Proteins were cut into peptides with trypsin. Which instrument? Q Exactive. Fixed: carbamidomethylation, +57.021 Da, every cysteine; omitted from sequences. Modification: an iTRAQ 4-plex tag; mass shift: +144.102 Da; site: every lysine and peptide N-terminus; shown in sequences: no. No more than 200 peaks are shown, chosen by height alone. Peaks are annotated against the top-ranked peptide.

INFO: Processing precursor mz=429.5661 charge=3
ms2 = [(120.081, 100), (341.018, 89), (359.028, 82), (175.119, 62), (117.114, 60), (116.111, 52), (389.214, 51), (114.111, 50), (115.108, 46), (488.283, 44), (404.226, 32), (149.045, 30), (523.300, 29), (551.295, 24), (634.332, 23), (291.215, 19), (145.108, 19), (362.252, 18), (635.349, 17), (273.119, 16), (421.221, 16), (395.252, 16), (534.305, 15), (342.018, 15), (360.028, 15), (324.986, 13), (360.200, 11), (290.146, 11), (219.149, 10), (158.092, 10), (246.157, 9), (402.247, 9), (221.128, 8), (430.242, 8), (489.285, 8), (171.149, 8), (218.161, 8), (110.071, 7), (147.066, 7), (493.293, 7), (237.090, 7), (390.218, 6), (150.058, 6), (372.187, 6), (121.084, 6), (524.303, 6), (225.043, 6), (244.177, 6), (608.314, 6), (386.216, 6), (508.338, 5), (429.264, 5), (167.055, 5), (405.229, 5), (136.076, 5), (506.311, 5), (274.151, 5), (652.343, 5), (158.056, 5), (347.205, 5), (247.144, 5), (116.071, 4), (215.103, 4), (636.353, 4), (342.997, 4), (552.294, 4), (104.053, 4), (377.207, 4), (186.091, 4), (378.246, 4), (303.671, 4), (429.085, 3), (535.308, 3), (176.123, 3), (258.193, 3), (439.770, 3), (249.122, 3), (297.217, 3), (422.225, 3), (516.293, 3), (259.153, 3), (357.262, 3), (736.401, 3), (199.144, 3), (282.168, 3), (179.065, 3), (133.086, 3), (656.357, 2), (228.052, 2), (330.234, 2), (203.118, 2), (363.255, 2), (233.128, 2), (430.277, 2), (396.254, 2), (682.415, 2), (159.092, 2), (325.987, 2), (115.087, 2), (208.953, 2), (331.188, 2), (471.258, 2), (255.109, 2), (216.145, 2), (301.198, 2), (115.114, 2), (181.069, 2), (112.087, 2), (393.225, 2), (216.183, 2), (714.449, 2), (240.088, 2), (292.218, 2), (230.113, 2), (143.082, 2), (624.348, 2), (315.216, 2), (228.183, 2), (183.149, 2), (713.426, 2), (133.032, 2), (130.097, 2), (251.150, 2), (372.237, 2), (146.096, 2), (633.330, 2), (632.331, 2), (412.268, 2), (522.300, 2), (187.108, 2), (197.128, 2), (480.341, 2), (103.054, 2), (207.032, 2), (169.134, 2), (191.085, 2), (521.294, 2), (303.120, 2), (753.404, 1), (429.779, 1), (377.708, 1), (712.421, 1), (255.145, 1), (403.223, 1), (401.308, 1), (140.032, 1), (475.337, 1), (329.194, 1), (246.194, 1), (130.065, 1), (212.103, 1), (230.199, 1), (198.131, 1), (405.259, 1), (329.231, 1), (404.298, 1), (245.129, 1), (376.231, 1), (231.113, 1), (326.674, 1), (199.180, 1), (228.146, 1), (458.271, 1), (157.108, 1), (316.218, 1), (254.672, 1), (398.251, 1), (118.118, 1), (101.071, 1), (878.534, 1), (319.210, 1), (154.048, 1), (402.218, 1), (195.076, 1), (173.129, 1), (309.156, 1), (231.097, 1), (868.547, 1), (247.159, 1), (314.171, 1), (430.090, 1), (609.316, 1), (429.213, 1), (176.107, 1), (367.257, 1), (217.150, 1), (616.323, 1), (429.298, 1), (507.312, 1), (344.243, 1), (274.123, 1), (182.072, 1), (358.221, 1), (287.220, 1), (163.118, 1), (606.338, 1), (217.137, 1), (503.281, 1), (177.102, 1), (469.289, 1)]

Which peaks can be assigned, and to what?
175.119	y1 +R
290.146	y2 +D
389.214	y3 +V
488.283	y4 +V
635.349	y5 +F
736.401	y6 +T
246.157	b1 +T
347.205	b2 +T
404.226	b3 +G
551.295	b4 +F
652.343	b5 +T
157.108	y1-H2O
158.092	y1-NH3
273.119	y2-NH3
372.187	y3-NH3
471.258	y4-NH3
329.194	b2-H2O
386.216	b3-H2O
634.332	b5-H2O
218.161	a1
319.210	a2
376.231	a3
523.300	a4
624.348	a5
171.149	int(VV-CO)
187.108	int(VD-CO)
199.144	int(VV)
215.103	int(VD)
219.149	int(FV-CO)
221.128	int(FT-CO)
231.113	int(FT-H2O)
247.144	int(FV)
249.122	int(FT)
314.171	int(VVD)
112.087	R-NH3 immonium
120.081	F immonium
145.108	intact tag
114.111	reporter
115.108	reporter
115.114	reporter
116.111	reporter
117.114	reporter
118.118	reporter iso1
121.084	F immonium iso1
176.123	y1 iso1
247.159	b1 iso1
274.123	y2-NH3 iso1
390.218	y3 iso1
405.229	b3 iso1
489.285	y4 iso1
524.303	a4 iso1
552.294	b4 iso1
636.353	y5 iso1

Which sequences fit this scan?
1) TTGFTFVVDR	99%

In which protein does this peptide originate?
Lysocardiolipin acyltransferase 1 (Lclat1, Q3UN02), residues 197 to 206.

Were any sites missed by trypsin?
No, none.

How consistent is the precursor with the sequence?
By calculation the m/z is 429.5669, which means an error of -1.8 ppm.